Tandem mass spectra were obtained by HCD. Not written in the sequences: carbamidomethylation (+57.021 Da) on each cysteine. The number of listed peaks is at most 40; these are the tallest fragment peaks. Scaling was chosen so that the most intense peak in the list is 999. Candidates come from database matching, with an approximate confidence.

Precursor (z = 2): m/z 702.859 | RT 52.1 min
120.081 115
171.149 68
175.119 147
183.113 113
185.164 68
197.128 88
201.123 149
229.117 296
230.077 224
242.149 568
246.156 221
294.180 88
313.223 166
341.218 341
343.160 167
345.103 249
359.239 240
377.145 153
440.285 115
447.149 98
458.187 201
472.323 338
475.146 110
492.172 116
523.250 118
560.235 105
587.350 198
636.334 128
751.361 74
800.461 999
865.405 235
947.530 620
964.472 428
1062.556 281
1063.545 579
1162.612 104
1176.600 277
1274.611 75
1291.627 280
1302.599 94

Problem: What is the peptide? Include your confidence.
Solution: IDNDFVNDIIAR
Confidence: near certain

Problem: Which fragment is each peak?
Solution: y7 = 800.461, y8 = 947.530, y4 = 472.323, b2 = 229.117, y9 = 1062.556, y11 = 1291.627, y10 = 1176.600, int. DND = 345.103, y3 = 359.239, int. DN = 230.077, y2 = 246.156, b4 = 458.187, y5 = 587.350, b3 = 343.160, int. NDF = 377.145, a2 = 201.123, y1 = 175.119, int. DNDF = 492.172, imm F = 120.081

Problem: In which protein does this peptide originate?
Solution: Lysozyme g-like protein 2 (LYG2, Q86SG7), residues 192 to 203.

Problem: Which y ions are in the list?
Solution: y1, y2, y3, y4, y5, y7, y8, y9, y10 and y11.

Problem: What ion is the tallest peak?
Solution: You are looking at y7 at m/z 800.461, which corresponds to the last 7 residues (VNDIIAR), charge 1+.

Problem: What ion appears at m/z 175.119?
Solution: m/z: 175.119 | Ion: y1 | Description: the last residue (R), charge 1+